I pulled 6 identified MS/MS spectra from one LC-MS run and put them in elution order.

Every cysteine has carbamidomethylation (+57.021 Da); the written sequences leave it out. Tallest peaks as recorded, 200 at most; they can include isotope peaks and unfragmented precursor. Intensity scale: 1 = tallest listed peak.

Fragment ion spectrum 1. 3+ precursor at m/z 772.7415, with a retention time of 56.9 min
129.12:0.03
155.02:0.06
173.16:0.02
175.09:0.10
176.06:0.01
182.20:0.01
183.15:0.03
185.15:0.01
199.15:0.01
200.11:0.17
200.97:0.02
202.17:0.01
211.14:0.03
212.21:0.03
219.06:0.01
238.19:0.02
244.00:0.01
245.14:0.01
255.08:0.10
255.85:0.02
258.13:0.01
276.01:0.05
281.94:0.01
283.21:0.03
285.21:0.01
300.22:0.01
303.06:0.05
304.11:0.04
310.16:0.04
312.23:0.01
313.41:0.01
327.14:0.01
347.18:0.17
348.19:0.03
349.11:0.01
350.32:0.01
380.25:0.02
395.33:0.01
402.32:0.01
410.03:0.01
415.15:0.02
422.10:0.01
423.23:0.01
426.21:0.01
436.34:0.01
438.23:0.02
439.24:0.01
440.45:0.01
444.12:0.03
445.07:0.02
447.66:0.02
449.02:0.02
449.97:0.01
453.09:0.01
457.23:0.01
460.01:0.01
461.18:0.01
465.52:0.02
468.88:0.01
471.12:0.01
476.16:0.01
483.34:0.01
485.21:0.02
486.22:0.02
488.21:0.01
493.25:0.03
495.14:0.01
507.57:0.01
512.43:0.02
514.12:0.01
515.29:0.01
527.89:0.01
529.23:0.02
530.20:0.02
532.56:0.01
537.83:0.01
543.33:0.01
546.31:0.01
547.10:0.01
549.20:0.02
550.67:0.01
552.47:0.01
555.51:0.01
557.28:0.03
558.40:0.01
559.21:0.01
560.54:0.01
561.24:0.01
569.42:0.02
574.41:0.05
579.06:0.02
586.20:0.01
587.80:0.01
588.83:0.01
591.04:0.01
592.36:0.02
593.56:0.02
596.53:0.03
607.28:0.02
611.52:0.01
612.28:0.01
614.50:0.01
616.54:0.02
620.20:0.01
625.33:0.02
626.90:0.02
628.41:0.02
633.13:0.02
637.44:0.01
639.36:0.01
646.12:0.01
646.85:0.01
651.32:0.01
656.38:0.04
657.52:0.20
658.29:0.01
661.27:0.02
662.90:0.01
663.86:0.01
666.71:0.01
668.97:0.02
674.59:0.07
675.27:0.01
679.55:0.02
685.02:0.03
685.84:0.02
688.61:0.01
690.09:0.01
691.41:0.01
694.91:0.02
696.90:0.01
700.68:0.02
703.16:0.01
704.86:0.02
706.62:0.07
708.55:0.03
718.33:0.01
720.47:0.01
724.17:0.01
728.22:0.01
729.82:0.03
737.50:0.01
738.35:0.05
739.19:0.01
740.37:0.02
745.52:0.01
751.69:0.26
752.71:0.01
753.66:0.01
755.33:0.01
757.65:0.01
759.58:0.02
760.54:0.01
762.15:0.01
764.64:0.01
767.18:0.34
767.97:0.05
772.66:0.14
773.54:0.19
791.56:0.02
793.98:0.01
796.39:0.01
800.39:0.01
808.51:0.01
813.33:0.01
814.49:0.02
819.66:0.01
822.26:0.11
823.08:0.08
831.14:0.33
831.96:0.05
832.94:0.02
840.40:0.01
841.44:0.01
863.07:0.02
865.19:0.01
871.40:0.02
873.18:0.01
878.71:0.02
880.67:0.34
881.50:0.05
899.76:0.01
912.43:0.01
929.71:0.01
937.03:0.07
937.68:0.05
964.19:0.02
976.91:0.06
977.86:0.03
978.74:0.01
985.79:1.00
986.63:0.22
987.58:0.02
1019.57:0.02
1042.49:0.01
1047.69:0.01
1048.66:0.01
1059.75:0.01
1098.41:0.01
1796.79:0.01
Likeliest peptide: AGAM(ox)PLVQGQGVYVSTVRPVDR
Probability correct: 0.99
Could also be: none in contention
PTMs: oxidation on M4; Formula: C100H166N30O31S; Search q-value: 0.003; Neutral mass: 2315.203 Da; Stretches of unproven order: A1-G2, Q8-Q10, G11-V12, Y13-R18, P19-D21
Annotated peaks: b2 = 129.12, y1 = 175.09, b3 = 200.11, b4 = 347.18, b5 = 444.12, y4 = 486.22, b6 = 557.28, b6 13C = 558.40, y10 2+ = 596.53, b7 = 656.38, y18 3+ = 657.52, y12 2+ = 674.59, y19 3+ = 706.62, y15-H2O 2+ or y15-NH3 2+ = 822.26, y15 2+ = 831.14, y16 2+ = 880.67, y17 2+ = 937.03, y18 2+ = 985.79

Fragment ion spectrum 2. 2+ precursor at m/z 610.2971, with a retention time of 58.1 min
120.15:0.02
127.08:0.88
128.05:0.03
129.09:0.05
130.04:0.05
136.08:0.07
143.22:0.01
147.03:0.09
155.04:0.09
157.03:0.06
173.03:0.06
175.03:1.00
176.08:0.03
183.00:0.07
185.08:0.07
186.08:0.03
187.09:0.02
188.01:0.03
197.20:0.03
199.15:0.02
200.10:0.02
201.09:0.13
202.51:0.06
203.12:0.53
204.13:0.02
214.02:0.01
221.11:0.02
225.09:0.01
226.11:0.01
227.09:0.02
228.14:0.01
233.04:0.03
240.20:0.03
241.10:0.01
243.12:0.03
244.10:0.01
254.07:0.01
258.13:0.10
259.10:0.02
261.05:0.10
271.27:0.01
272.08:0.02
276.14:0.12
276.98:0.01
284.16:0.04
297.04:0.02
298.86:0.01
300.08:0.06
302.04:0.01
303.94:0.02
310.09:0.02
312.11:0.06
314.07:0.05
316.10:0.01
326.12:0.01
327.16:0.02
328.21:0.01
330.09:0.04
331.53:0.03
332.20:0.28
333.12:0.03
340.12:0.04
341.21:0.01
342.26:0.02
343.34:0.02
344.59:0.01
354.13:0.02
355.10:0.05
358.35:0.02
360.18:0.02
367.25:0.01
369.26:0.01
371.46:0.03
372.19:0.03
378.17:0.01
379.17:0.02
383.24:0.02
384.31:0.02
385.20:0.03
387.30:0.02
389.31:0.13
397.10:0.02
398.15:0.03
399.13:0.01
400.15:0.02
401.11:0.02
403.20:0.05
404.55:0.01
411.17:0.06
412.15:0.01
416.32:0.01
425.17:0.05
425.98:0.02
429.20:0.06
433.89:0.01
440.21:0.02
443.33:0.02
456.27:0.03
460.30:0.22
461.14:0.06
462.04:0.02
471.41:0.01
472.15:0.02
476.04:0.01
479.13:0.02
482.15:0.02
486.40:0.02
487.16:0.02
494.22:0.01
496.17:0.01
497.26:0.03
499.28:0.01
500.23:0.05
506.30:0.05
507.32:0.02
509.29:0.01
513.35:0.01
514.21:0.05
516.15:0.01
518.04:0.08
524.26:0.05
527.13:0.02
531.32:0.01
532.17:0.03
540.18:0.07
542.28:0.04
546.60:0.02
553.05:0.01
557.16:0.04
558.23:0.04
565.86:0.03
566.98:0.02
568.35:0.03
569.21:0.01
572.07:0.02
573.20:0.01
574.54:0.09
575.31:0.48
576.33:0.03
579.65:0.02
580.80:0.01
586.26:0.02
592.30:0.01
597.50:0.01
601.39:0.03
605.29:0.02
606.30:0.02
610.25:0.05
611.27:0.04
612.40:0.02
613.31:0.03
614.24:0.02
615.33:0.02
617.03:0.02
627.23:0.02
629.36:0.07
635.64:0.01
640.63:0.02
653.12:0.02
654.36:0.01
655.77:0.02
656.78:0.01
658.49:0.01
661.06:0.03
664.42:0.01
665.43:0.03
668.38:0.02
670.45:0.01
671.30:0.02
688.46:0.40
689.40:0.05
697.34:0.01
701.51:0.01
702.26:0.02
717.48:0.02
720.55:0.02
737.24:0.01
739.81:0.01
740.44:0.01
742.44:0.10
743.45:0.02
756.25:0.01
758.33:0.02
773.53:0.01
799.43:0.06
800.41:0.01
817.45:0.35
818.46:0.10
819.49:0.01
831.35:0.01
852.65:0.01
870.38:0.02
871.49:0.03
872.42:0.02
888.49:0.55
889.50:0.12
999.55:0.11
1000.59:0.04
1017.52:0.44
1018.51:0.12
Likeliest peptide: AMEAELDALEK
Probability correct: 0.99
Could also be: none in contention
PTMs: none; Formula: C51H86N12O20S; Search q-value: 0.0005; Neutral mass: 1218.580 Da; Stretches of unproven order: A1-M2
Annotated peaks: y1-H2O = 129.09, y1 = 147.03, a2 = 175.03, b2-H2O = 185.08, b2 = 203.12, y2-H2O = 258.13, y2 = 276.14, b3-H2O = 314.07, b3 = 332.20, y3-NH3 = 372.19, b4-H2O = 385.20, y3 = 389.31, b4 = 403.20, y4 = 460.30, y4 13C = 461.14, b5-H2O = 514.21, b5 = 532.17, y5 = 575.31, y5 13C = 576.33, y6 = 688.46, y6 13C = 689.40, b7-H2O = 742.44, b7-H2O 13C = 743.45, y7-H2O = 799.43, y7-H2O 13C = 800.41, y7 = 817.45, y7 13C = 818.46, y8-NH3 = 871.49, y8-NH3 13C = 872.42, y8 = 888.49, y8 13C = 889.50, y9-H2O = 999.55, y9 = 1017.52, y9 13C = 1018.51

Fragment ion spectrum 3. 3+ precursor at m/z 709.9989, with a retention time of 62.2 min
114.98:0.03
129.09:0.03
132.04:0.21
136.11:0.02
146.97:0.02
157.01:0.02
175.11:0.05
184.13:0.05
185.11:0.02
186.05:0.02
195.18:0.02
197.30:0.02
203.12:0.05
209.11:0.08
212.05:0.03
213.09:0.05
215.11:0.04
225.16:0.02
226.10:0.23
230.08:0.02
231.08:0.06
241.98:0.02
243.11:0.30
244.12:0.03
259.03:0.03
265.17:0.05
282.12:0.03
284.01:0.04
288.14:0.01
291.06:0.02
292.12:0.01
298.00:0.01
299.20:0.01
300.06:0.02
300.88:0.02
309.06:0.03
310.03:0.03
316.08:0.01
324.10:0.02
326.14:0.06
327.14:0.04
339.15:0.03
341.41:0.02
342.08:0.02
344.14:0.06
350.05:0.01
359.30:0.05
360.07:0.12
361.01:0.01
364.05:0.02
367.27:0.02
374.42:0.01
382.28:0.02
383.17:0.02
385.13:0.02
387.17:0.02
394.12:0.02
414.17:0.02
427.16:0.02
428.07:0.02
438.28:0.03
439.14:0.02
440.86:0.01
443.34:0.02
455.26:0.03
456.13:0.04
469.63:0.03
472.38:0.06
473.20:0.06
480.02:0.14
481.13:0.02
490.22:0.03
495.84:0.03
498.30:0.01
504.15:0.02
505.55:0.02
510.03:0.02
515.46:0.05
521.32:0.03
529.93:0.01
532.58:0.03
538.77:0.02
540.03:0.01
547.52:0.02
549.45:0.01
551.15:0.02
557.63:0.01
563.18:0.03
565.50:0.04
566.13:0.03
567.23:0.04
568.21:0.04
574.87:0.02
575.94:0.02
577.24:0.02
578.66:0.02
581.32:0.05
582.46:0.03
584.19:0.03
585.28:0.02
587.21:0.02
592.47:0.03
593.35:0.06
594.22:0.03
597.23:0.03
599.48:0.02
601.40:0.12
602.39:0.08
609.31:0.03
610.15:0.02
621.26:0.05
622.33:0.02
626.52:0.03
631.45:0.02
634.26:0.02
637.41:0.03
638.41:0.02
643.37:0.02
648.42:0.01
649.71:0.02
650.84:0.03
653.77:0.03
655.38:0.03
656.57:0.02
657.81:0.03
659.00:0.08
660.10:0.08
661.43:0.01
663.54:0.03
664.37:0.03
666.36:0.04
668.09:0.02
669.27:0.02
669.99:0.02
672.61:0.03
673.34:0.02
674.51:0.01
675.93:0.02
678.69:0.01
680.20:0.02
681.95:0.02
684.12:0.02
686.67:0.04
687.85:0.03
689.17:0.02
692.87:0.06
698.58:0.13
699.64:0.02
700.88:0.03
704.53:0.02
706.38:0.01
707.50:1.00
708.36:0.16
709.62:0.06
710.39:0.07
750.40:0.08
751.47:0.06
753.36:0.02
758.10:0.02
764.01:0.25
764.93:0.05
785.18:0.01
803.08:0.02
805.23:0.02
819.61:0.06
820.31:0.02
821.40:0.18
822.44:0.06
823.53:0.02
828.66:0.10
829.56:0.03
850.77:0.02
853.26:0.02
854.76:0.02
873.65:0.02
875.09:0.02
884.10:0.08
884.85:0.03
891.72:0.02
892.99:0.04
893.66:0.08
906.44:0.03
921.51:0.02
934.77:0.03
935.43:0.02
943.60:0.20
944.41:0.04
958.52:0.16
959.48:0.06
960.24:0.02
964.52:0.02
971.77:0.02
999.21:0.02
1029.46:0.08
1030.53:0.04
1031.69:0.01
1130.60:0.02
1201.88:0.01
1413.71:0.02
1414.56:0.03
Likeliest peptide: NQTEELPDATAHAEMMAIR
Probability correct: 0.99
Could also be: none in contention
PTMs: none; Formula: C87H142N26O32S2; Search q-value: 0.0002; Neutral mass: 2126.975 Da; Stretches of unproven order: N1-Q2, A17-I18
Annotated peaks: y1 = 175.11, a2 = 215.11, b2-NH3 = 226.10, b2 = 243.11, b3-H2O = 326.14, b3 = 344.14, y3 = 359.30, b4-NH3 = 456.13, b4 = 473.20, y8 2+ = 480.02, y4 = 490.22, b5-H2O = 584.19, y11 2+ = 601.40, y5 = 621.26, y5 13C = 622.33, y12 2+ = 659.00, y13-H2O 2+ = 698.58, y13 2+ = 707.50, y6 = 750.40, y14 2+ = 764.01, y7 = 821.40, y7 13C = 822.44, y15 2+ = 828.66, y16-H2O 2+ = 884.10, y17 2+ = 943.60, y8 = 958.52, y8 13C = 959.48, y9 = 1029.46, y9 13C = 1030.53, y10 = 1130.60, y13 = 1413.71, y13 13C = 1414.56

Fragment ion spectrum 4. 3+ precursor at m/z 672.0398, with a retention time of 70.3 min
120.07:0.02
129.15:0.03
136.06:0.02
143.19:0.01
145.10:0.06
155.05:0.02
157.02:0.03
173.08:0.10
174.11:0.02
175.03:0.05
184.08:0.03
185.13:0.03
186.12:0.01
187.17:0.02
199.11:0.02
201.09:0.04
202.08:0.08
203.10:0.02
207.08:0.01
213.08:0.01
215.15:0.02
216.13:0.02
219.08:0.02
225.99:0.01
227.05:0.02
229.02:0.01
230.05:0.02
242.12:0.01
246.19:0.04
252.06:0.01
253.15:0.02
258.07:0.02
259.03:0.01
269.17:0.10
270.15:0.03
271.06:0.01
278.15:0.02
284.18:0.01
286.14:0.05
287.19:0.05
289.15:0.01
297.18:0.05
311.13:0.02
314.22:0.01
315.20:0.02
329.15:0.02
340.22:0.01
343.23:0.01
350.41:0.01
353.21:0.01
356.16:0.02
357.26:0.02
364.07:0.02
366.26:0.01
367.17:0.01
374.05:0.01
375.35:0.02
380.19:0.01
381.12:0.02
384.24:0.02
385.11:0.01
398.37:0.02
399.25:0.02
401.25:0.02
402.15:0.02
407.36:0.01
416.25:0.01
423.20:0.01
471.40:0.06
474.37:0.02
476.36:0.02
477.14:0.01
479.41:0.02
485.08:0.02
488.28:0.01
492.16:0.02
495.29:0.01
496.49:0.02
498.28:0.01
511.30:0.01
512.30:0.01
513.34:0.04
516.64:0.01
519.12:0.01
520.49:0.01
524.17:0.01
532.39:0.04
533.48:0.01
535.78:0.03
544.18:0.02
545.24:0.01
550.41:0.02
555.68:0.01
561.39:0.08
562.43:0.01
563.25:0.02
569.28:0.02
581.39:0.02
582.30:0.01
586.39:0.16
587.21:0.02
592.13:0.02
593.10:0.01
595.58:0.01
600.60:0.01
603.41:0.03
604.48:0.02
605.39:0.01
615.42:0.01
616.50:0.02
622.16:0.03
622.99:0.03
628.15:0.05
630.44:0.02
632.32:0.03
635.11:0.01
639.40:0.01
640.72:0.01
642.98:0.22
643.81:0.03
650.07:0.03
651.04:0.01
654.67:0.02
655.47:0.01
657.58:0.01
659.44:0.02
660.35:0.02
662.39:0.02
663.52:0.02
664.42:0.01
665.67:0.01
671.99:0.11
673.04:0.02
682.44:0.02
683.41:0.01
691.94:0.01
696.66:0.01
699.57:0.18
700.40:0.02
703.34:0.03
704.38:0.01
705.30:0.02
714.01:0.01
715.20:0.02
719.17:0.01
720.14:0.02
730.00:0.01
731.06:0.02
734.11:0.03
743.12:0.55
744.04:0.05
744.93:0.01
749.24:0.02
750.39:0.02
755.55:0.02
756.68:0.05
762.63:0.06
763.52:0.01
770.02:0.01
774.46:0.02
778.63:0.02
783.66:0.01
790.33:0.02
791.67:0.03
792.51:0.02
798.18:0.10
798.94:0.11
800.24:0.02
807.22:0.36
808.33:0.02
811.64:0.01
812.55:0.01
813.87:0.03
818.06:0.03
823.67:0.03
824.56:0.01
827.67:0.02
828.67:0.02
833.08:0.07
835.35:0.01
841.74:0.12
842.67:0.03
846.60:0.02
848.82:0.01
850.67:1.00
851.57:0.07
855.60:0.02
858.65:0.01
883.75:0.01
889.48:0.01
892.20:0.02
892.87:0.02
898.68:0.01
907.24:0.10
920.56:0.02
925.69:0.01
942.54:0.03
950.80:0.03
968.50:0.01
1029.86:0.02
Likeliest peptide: GGSLSQSLLTEQNLAAIRR
Probability correct: 0.99
Could also be: none in contention
PTMs: none; Formula: C84H148N28O29; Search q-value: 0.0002; Neutral mass: 2013.098 Da; Stretches of unproven order: G1-S3, S7-L8, L9-L14, A15-R18
Annotated peaks: y1 = 175.03, b3-H2O = 184.08, b3 = 202.08, b4-H2O = 297.18, y5 = 586.39, y5 13C = 587.21, y11 2+ = 642.98, y6 or y12 2+ = 699.57, y13 2+ = 743.12, y14-H2O 2+ = 798.18, y14 2+ = 807.22, y15 2+ = 850.67, y16 2+ = 907.24

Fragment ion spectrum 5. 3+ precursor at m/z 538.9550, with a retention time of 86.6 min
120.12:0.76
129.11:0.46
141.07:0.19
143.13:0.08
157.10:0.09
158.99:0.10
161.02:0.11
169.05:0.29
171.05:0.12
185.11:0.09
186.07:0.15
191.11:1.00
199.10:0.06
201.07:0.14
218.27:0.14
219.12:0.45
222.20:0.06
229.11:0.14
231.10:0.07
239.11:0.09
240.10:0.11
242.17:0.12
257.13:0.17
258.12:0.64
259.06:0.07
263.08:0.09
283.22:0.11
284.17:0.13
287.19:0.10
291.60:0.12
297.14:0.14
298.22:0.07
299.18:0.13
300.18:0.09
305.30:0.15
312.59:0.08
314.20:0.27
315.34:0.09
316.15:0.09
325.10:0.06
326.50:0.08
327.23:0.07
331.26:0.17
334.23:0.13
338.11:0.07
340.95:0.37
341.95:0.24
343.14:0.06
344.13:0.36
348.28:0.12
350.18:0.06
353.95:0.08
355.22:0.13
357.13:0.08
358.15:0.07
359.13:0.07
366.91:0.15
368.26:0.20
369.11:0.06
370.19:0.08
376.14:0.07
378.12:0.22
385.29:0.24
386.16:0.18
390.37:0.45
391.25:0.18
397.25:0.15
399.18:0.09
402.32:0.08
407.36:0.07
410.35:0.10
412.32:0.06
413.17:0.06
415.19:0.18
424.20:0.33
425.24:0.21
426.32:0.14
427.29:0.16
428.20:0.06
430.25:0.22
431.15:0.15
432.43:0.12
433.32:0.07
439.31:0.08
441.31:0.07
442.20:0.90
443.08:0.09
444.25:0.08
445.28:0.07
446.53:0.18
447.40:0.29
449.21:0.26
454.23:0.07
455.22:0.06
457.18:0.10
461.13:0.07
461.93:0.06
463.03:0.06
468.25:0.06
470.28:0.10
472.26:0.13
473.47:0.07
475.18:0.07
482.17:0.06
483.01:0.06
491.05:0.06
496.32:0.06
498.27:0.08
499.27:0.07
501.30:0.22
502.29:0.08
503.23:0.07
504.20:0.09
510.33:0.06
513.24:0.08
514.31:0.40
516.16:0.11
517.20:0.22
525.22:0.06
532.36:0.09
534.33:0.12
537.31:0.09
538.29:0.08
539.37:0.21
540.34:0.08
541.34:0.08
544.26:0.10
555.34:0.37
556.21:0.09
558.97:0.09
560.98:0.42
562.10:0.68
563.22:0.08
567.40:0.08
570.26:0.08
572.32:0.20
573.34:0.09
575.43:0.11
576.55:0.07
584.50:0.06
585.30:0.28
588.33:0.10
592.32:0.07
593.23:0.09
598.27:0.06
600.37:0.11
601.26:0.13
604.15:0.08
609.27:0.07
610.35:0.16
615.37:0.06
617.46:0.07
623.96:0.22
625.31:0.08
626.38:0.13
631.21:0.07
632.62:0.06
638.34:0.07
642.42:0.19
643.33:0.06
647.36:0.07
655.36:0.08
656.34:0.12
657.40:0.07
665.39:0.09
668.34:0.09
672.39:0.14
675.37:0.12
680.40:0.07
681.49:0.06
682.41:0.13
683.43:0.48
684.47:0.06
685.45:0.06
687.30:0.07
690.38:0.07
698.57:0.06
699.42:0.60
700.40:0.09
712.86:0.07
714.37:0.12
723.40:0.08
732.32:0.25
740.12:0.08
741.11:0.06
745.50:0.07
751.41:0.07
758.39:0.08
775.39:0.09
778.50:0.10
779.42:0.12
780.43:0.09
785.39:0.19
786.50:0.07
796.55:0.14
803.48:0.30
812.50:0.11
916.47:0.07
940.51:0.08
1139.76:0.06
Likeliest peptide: AFDDLLGAIGQKQPAA
Probability correct: 0.99
Could also be: none in contention
PTMs: none; Formula: C72H115N19O23; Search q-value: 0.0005; Neutral mass: 1613.843 Da; Stretches of unproven order: A1-F2
Annotated peaks: imm(F) = 120.12, y2-H2O = 143.13, y2 = 161.02, a2 = 191.11, b2-H2O = 201.07, b2 = 219.12, y3-H2O = 240.10, y3 = 258.12, b3 = 334.23, y9 2+ = 442.20, b4 = 449.21, y5-H2O = 496.32, y5 = 514.31, b5-H2O = 544.26, b12 2+ = 615.37, y6-NH3 = 625.31, y6 = 642.42, y6 13C = 643.33, b6 = 675.37, y7-NH3 = 682.41, y7 = 699.42, y7 13C = 700.40, b7-H2O = 714.37, b7 = 732.32, b8 = 803.48, y8 = 812.50, b9 = 916.47, y10 = 940.51

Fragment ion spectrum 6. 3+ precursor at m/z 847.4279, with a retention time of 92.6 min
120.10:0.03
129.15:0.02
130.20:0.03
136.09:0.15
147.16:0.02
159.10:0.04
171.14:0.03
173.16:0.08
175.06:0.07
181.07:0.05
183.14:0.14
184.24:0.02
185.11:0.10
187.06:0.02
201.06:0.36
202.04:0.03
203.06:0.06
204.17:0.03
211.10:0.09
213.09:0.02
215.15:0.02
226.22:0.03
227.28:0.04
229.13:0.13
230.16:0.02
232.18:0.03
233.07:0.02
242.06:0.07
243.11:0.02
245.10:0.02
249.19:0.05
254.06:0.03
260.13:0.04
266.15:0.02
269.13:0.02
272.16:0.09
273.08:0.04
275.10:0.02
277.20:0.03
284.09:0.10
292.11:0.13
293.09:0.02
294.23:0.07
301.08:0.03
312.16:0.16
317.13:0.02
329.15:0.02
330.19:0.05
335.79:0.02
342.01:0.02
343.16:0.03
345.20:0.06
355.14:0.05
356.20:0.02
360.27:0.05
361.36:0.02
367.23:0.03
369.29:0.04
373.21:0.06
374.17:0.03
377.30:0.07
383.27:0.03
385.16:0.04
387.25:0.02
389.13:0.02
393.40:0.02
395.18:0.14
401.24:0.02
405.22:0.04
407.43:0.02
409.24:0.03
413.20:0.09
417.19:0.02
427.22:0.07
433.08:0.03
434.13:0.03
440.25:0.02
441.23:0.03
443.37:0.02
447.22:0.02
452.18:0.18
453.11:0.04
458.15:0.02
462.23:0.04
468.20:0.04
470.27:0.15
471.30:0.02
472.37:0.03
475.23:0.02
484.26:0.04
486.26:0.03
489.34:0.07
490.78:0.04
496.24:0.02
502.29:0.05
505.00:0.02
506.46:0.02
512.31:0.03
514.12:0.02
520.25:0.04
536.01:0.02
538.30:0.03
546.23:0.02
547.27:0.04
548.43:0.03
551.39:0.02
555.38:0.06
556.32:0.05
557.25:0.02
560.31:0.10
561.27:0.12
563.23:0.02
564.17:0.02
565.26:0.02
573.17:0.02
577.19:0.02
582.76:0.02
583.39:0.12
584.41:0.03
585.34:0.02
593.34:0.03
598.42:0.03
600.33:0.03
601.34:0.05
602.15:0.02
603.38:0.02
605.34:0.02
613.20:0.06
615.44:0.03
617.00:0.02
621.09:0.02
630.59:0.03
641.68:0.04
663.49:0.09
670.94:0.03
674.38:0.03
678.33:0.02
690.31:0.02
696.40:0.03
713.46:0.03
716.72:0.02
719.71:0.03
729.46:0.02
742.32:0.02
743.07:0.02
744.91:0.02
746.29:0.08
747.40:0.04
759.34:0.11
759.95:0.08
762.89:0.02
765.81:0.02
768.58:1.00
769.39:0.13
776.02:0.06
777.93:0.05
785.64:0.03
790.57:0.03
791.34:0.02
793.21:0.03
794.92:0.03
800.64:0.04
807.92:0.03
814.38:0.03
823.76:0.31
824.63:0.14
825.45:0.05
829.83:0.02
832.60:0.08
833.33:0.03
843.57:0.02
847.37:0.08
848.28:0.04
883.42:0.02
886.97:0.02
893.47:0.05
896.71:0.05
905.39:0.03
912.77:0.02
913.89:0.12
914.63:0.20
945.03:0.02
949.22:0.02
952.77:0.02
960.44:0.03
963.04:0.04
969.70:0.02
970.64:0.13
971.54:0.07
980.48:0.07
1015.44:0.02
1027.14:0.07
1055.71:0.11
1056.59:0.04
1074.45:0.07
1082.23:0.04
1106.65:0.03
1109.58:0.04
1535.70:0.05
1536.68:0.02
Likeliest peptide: EVTTGLIYQPLTDESFWAEKGR
Probability correct: 0.99
Could also be: none in contention
PTMs: none; Formula: C115H174N28O37; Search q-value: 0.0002; Neutral mass: 2539.262 Da; Stretches of unproven order: E1-V2, G5-L6, P10-L11, T12-D13
Annotated peaks: imm(F) = 120.10, imm(Y) = 136.09, imm(W) = 159.10, y1 = 175.06, a2 = 201.06, b2-H2O = 211.10, b2 = 229.13, y2 = 232.18, b3-H2O = 312.16, b3 = 330.19, y3 = 360.27, b4-H2O = 413.20, b5-H2O = 470.27, b5-H2O 13C = 471.30, y4 = 489.34, y5 = 560.31, b6-H2O = 583.39, b6-H2O 13C = 584.41, b6 = 601.34, b6 13C = 602.15, y11 2+ = 663.49, y6 = 746.29, y6 13C = 747.40, y13-H2O 2+ = 759.34, y13 2+ = 768.58, y14 2+ = 832.60, y7 = 893.47, y15 2+ = 913.89, y16 2+ = 970.64, y8 = 980.48, y18 2+ = 1055.71, y9 = 1109.58, y13 = 1535.70, y13 13C = 1536.68

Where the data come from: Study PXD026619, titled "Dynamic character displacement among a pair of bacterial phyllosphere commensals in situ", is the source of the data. Species listed for the study: Rhizobium sp. Leaf68 and Sphingomonas sp. Leaf257. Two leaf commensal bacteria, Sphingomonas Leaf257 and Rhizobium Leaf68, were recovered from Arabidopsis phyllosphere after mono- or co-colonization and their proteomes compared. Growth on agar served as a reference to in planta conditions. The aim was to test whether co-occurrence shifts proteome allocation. Protein cleavage by trypsin. Fragmentation: HCD; instrument: Orbitrap Fusion. Fragment tolerance: 0.5 m/z.